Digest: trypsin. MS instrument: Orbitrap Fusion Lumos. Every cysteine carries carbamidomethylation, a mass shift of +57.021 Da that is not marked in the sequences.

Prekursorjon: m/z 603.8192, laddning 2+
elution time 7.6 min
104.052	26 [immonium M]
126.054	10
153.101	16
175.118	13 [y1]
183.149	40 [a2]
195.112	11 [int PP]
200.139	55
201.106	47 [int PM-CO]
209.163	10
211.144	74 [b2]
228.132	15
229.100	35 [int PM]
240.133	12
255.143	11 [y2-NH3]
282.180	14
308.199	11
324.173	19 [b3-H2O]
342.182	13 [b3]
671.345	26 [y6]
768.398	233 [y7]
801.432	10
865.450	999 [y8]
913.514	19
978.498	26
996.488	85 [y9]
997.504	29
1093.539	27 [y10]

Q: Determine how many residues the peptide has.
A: Residue count: 11.

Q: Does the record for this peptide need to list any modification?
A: The answer is no.

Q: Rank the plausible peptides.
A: IPMPPSSPQPR
Probability: 0.99

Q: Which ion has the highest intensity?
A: Ion y8 is the peak at m/z 865.450: the last 8 residues (PPSSPQPR), charge 1+.